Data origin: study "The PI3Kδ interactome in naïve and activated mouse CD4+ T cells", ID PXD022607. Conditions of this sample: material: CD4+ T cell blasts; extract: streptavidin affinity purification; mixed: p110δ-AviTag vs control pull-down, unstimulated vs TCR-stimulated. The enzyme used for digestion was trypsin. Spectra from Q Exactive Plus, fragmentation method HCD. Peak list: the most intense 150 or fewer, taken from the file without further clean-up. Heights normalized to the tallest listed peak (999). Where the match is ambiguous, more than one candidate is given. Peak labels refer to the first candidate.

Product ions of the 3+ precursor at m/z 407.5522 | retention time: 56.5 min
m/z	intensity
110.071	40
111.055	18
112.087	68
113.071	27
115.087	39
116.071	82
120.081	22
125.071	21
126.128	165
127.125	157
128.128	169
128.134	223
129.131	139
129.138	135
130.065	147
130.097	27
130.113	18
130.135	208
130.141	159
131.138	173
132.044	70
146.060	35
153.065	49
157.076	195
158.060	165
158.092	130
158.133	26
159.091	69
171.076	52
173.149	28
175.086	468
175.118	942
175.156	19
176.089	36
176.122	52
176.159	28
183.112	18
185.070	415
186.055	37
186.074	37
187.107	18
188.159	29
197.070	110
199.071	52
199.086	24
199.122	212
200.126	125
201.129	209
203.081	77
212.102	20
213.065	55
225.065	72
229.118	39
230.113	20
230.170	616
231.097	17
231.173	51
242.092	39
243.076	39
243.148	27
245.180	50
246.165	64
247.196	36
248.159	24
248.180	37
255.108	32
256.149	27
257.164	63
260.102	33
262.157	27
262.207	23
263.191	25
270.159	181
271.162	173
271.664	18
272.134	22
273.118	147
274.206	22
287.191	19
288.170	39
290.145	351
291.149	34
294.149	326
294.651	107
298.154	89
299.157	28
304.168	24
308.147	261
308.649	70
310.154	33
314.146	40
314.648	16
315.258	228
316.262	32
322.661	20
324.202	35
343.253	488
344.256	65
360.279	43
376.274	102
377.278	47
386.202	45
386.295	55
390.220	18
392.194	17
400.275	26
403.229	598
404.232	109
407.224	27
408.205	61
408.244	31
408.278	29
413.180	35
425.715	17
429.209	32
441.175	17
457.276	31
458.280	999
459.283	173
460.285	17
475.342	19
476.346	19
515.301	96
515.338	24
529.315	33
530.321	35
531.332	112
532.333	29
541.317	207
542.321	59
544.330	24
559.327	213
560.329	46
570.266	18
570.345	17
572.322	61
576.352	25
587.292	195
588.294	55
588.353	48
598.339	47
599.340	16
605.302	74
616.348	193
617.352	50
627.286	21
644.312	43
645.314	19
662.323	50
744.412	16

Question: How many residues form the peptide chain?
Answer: It contains 8 residues.

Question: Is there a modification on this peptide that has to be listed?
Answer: Yes, the peptide bears a TMT 6/10/11-plex tag on the N-terminus and oxidation on W5.

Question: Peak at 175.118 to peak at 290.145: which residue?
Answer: gap=115.027; residue=aspartate (D); residue mass=115.027

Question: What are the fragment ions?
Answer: 112.087 -> imm. R-NH3 | 126.128 -> reporter | 127.125 -> reporter | 128.128 -> reporter | 128.134 -> reporter | 129.131 -> reporter | 129.138 -> reporter | 130.135 -> reporter | 130.141 -> reporter | 131.138 -> reporter | 158.092 -> y1-NH3 | 159.091 -> imm. W | 175.118 -> y1 | 176.122 -> y1 iso1 | 229.118 -> internal LD | 230.170 -> tag ion | 231.173 -> tag ion iso1 | 260.102 -> internal GW[+15.9949] | 272.134 -> y2-H2O | 273.118 -> y2-NH3 | 290.145 -> y2 | 291.149 -> y2 iso1 | 294.149 -> y4-H2O^2 | 294.651 -> y4-H2O^2 iso1 | 315.258 -> a1 | 316.262 -> a1 iso1 | 322.661 -> y5-H2O^2 | 343.253 -> b1 | 344.256 -> b1 iso1 | 386.202 -> y3-NH3 | 403.229 -> y3 | 404.232 -> y3 iso1 | 458.280 -> b2 | 459.283 -> b2 iso1 | 460.285 -> b2 iso2 | 531.332 -> a3 | 532.333 -> a3 iso1 | 541.317 -> b3-H2O | 542.321 -> b3-H2O iso1 | 559.327 -> b3 | 560.329 -> b3 iso1 | 587.292 -> y4-H2O | 588.294 -> y4-H2O iso1 | 588.353 -> a4 | 598.339 -> b4-H2O | 599.340 -> b4-H2O iso1 | 605.302 -> y4 | 616.348 -> b4 | 617.352 -> b4 iso1 | 644.312 -> y5-H2O | 645.314 -> y5-H2O iso1 | 662.323 -> y5

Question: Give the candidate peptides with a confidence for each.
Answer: [+229.1629]-IDTGW[+15.9949]LDR
Probability: 0.90
Next best: none in contention

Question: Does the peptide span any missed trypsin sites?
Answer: Zero.

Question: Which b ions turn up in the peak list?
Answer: b1, b2, b3 and b4.

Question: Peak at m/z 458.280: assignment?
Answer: You are looking at b2 at m/z 458.280, which corresponds to the first 2 residues (ID), charge 1+.